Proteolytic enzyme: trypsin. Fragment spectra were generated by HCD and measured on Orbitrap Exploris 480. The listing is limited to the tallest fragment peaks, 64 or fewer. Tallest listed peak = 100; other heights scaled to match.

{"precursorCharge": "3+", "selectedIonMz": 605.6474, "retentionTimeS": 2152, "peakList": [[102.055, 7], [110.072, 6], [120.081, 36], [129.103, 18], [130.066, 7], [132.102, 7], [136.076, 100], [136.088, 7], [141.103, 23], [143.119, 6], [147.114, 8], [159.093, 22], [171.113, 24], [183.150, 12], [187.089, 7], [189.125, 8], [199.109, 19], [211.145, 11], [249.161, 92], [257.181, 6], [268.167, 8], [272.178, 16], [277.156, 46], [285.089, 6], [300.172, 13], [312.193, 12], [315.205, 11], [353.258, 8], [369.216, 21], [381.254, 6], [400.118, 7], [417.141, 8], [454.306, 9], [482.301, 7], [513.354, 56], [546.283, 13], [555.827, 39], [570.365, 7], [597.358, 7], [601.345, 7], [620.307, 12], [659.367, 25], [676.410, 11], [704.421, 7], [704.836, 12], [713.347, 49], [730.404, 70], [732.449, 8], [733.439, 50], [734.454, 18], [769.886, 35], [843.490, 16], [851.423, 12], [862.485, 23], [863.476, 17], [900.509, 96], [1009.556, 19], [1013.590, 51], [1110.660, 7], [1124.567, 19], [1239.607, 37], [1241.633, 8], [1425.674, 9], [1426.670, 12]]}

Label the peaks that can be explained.
102.055 (immonium E) | 120.081 (immonium F) | 129.103 (y1-H2O) | 136.076 (immonium Y) | 147.114 (y1) | 159.093 (immonium W) | 183.150 (int(PL-CO)) | 211.145 (int(PL)) | 249.161 (a2) | 257.181 (y4++) | 272.178 (int(LW-CO)) | 277.156 (b2) | 300.172 (int(LW)) | 417.141 (int(WDD)) | 513.354 (y4) | 620.307 (y10++) | 704.836 (y11-NH3++) | 713.347 (y11++) | 733.439 (y6) | 769.886 (y12++) | 851.423 (y13++) | 862.485 (y7) | 1009.556 (y8) | 1239.607 (y10)

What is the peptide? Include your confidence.
IYLWDDFEGYPLRK 99%
Likely interfering peptide: TPLGIALNWAR (2+, m/z 606.35): 199.109 (b2) | 312.193 (b3) | 369.216 (b4) | 482.301 (b5) | 546.283 (y4) | 659.367 (y5) | 730.404 (y6) | 843.490 (y7) | 900.509 (y8) | 1013.590 (y9)